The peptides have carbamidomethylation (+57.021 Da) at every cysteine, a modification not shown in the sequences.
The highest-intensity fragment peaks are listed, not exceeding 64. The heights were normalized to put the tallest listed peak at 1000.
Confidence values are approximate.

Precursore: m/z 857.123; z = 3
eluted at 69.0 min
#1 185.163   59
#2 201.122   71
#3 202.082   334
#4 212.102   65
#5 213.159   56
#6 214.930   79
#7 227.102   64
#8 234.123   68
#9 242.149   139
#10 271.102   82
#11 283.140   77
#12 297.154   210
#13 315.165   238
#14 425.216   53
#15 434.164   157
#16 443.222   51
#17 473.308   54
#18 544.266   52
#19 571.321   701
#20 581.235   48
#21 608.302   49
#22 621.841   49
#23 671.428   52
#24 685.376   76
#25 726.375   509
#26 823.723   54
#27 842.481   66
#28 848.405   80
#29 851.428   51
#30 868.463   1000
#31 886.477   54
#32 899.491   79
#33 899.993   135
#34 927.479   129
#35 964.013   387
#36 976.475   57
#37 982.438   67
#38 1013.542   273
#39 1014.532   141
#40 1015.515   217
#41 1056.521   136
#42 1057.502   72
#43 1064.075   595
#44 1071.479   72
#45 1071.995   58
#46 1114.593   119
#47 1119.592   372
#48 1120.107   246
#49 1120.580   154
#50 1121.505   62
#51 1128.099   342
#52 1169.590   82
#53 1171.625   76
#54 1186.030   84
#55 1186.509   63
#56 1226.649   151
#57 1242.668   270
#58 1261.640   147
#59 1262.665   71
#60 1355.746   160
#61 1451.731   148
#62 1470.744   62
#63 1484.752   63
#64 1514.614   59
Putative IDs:
  NSIQTVENTNLLAQKEDQLAALR, high
Modified residues: none
Calculated mass: 2568.3507 Da
Intensity explained: 39%
Backbone bonds with an ion: 11 of 22
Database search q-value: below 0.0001
Order not fixed by the main ion series: N1-S2, T9-L11, Q14-D17, Q18-R23
Identified fragments:
#1 185.163   59 <unknown>
#2 201.122   71 <unknown>
#3 202.082   334 <b(2)>
#4 212.102   65 <unknown>
#5 213.159   56 <unknown>
#6 214.930   79 <unknown>
#7 227.102   64 <unknown>
#8 234.123   68 <unknown>
#9 242.149   139 <unknown>
#10 271.102   82 <unknown>
#11 283.140   77 <unknown>
#12 297.154   210 <b(3)-H2O>
#13 315.165   238 <b(3)>
#14 425.216   53 <b(4)-H2O>
#15 434.164   157 <unknown>
#16 443.222   51 <b(4)>
#17 473.308   54 <unknown>
#18 544.266   52 <b(5)>
#19 571.321   701 <unknown>
#20 581.235   48 <unknown>
#21 608.302   49 <unknown>
#22 621.841   49 <y(11)++>
#23 671.428   52 <y(6)>
#24 685.376   76 <unknown>
#25 726.375   509 <unknown>
#26 823.723   54 <unknown>
#27 842.481   66 <y(15)++>
#28 848.405   80 <unknown>
#29 851.428   51 <unknown>
#30 868.463   1000 <unknown>
#31 886.477   54 <unknown>
#32 899.491   79 <y(16)++>
#33 899.993   135 <y(16)++ isotope>
#34 927.479   129 <unknown>
#35 964.013   387 <y(17)++>
#36 976.475   57 <unknown>
#37 982.438   67 <unknown>
#38 1013.542   273 <y(18)++>
#39 1014.532   141 <unknown>
#40 1015.515   217 <unknown>
#41 1056.521   136 <unknown>
#42 1057.502   72 <unknown>
#43 1064.075   595 <y(19)++>
#44 1071.479   72 <unknown>
#45 1071.995   58 <unknown>
#46 1114.593   119 <unknown>
#47 1119.592   372 <y(20)-NH3++>
#48 1120.107   246 <unknown>
#49 1120.580   154 <unknown>
#50 1121.505   62 <unknown>
#51 1128.099   342 <y(20)++>
#52 1169.590   82 <unknown>
#53 1171.625   76 <y(10)>
#54 1186.030   84 <unknown>
#55 1186.509   63 <unknown>
#56 1226.649   151 <unknown>
#57 1242.668   270 <y(11)>
#58 1261.640   147 <unknown>
#59 1262.665   71 <unknown>
#60 1355.746   160 <y(12)>
#61 1451.731   148 <unknown>
#62 1470.744   62 <unknown>
#63 1484.752   63 <unknown>
#64 1514.614   59 <unknown>

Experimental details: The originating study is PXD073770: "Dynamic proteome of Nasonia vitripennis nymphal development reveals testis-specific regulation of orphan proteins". organism=Nasonia vitripennis. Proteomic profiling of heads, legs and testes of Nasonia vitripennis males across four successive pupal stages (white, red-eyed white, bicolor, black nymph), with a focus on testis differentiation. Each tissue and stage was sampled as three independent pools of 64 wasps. Cleaved with trypsin. The instrument used was Q Exactive HF.